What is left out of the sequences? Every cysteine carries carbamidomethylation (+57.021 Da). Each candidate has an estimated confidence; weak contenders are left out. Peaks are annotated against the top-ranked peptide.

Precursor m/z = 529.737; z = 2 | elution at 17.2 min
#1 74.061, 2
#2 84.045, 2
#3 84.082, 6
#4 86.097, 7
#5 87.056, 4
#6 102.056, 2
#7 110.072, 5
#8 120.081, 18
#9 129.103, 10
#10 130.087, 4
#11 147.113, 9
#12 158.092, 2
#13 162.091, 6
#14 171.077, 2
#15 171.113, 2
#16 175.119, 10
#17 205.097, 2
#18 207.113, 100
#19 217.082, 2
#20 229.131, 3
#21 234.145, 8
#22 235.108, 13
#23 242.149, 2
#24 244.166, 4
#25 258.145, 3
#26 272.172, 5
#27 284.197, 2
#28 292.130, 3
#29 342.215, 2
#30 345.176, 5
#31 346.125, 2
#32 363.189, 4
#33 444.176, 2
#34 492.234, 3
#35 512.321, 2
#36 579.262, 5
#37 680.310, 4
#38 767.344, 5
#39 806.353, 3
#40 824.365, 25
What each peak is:
147.113 y1 +K
234.145 y2 +S
363.189 y3 +E
492.234 y4 +E
579.262 y5 +S
680.310 y6 +T
767.344 y7 +S
824.365 y8 +G
235.108 b2 +SF
292.130 b3 +G
129.103 y1-18
130.087 y1-17
345.176 y3-18
806.353 y8-18
207.113 a2
205.097 FG internal
217.082 SE internal
346.125 SEE internal
74.061 imm T
84.045 imm E-18
84.082 imm K-17
102.056 imm E
120.081 imm F
Candidate: SFGSTSEESK, secure
Elemental formula: C43H67N11O20
Share of listed intensity explained: 79%
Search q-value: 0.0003
Protein: K Homology domain-containing protein (vgln-1, Q17832)
Position in protein: 78-87
Species: Caenorhabditis elegans
Stretches of unproven order: S1-F2

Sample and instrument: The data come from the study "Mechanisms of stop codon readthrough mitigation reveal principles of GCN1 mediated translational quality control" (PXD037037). Species in the dataset: Caenorhabditis elegans and Homo sapiens. Proteolytic enzyme: trypsin. Precursors were fragmented using HCD; instrument: Q Exactive HF.